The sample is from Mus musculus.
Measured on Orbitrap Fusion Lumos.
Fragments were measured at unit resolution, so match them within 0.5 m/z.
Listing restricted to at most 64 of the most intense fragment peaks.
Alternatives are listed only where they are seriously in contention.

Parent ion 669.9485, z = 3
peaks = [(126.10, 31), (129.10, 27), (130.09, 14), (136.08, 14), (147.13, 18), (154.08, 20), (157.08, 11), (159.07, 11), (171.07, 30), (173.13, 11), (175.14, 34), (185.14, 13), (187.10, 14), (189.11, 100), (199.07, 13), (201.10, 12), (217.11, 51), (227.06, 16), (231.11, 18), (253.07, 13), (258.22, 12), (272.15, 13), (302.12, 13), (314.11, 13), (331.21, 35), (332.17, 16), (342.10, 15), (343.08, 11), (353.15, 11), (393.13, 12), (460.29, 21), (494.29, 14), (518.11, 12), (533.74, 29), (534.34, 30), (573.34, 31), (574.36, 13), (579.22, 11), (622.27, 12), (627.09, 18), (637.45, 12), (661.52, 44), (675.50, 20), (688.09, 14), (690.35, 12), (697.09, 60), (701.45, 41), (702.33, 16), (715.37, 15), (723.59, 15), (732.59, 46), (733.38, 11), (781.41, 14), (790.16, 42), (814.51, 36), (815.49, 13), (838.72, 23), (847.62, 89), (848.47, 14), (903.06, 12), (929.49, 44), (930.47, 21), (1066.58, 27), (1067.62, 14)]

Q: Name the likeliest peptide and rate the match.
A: SEDDAAS[Phospho]GEHDIQIEGVR
Estimated confidence: firm

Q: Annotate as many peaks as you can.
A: 157.08 (y1-H2O), 175.14 (y1), 189.11 (a2), 199.07 (b2-H2O), 217.11 (b2), 314.11 (b3-H2O or y3-NH3), 331.21 (y3), 460.29 (y4), 518.11 (b5), 533.74 (y9^2+), 573.34 (y5), 574.36 (y5 isotope), 627.09 (y11^2+), 637.45 (parent-H3PO4^3+), 661.52 (y12-H3PO4^2+), 697.09 (y13-H3PO4^2+), 701.45 (y6), 702.33 (y6 isotope), 715.37 (b8-H3PO4), 732.59 (y14-H3PO4^2+), 781.41 (y14^2+), 790.16 (y15-H3PO4^2+ or b15-H3PO4^2+), 814.51 (y7), 815.49 (y7 isotope), 847.62 (y16-H3PO4^2+), 929.49 (y8), 930.47 (y8 isotope), 1066.58 (y9), 1067.62 (y9 isotope)

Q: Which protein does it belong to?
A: Synaptic vesicle 2-related protein (Svop, Q8BFT9), residues 25 to 42.

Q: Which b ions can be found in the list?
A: b2 and b5.